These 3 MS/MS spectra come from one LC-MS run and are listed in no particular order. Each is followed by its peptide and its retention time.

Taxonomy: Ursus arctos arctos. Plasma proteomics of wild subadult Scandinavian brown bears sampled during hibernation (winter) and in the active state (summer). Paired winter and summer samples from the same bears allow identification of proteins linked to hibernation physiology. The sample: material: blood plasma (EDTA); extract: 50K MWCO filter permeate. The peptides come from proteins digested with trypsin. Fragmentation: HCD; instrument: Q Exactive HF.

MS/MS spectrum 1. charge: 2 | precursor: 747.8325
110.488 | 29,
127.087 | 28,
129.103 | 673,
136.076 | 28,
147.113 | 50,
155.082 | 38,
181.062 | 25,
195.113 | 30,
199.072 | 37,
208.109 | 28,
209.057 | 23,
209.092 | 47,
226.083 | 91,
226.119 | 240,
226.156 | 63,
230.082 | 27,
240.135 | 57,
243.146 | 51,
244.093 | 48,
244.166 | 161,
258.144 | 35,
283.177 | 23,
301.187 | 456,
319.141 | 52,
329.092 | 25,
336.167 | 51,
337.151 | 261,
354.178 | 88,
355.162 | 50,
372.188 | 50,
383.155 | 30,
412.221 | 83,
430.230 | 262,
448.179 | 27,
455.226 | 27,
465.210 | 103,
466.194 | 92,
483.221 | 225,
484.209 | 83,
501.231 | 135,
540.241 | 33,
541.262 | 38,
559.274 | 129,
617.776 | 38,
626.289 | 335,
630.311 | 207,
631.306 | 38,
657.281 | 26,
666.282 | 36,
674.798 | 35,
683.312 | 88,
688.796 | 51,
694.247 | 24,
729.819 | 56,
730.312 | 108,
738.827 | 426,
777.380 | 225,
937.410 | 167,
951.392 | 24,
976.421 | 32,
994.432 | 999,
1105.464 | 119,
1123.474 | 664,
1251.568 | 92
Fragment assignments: {"147.11": "y1", "244.17": "y2", "301.19": "y3", "430.23": "y4", "559.27": "y5", "630.31": "y6", "777.38": "y7", "937.41": "y8", "994.43": "y9", "1123.47": "y10", "1251.57": "y11", "626.29": "y11++", "683.31": "y12++", "244.09": "b2", "372.19": "b3", "501.23": "b4", "129.10": "y1-H2O", "226.16": "y2-H2O", "283.18": "y3-H2O", "412.22": "y4-H2O", "541.26": "y5-H2O", "976.42": "y9-H2O", "1105.46": "y10-H2O", "617.78": "y11-NH3++", "674.80": "y12-NH3++", "226.08": "b2-H2O", "354.18": "b3-H2O", "355.16": "b3-NH3", "483.22": "b4-H2O", "484.21": "b4-NH3", "540.24": "b5-H2O", "738.83": "p-H2O++", "127.09": "internal-GP-CO", "155.08": "internal-GP", "240.14": "internal-KE-H2O", "243.15": "internal-NK", "258.14": "internal-KE"}
Candidates:
  ENKEGC[Carbamidomethyl]FAEEGPK, 99%
RT (min): 18.6

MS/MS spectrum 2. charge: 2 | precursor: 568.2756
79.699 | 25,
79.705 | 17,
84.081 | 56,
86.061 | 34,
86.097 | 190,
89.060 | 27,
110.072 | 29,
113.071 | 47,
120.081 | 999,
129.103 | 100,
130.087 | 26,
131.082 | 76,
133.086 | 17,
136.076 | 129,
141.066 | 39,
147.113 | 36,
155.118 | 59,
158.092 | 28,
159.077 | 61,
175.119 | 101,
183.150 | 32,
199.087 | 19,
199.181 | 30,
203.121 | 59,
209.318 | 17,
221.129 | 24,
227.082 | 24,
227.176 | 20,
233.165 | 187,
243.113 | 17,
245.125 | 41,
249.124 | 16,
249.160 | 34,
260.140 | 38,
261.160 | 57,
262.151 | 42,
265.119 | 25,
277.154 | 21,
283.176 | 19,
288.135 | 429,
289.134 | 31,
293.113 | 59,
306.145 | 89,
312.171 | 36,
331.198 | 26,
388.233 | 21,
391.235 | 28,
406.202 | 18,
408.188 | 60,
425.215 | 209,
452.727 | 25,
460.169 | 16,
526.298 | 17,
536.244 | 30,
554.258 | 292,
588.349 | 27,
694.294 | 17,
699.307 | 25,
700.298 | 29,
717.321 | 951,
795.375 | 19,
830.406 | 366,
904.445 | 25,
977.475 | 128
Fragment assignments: {"175.12": "y1", "262.15": "y2", "425.22": "y3", "554.26": "y4", "717.32": "y5", "830.41": "y6", "977.48": "y7", "159.08": "b2", "306.15": "b3", "158.09": "y1-NH3", "245.13": "y2-NH3", "408.19": "y3-NH3", "536.24": "y4-H2O", "699.31": "y5-H2O", "700.30": "y5-NH3", "141.07": "b2-H2O", "288.14": "b3-H2O", "131.08": "a2", "221.13": "internal-TF-CO", "233.17": "internal-FL-CO", "249.12": "internal-TF", "249.16": "internal-LY-CO", "261.16": "internal-FL", "265.12": "internal-YE-CO", "277.15": "internal-LY", "293.11": "internal-YE", "86.10": "imm L/I", "120.08": "imm F", "136.08": "imm Y"}
Candidates:
  GTFLYEYSR, 99%
RT (min): 28.0

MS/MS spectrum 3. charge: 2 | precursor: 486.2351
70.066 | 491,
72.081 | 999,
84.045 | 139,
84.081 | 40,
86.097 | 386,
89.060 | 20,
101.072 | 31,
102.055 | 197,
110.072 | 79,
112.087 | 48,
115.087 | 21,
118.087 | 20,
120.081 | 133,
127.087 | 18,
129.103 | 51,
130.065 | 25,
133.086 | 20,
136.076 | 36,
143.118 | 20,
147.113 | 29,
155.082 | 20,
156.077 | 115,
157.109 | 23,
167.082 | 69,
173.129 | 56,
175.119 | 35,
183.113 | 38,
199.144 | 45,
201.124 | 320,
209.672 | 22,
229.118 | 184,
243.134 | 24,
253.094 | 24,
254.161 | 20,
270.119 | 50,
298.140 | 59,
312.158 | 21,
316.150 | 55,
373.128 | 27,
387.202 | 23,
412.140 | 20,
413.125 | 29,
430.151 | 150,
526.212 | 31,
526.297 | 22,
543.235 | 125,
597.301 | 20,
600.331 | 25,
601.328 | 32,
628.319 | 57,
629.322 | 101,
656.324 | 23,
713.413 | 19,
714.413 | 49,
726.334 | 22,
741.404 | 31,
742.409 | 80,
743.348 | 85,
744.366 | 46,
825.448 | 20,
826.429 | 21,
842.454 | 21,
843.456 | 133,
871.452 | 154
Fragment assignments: {"156.08": "y1", "270.12": "y2", "373.13": "y3", "430.15": "y4", "543.24": "y5", "656.32": "y6", "743.35": "y7", "229.12": "b2", "316.15": "b3", "253.09": "y2-NH3", "412.14": "y4-H2O", "413.13": "y4-NH3", "526.21": "y5-NH3", "726.33": "y7-NH3", "298.14": "b3-H2O", "201.12": "a2", "72.08": "imm V", "84.05": "imm E-H2O", "86.10": "imm L/I", "102.06": "imm E", "110.07": "imm H"}
Candidates:
  VESLLGCNH, 99%
RT (min): 31.1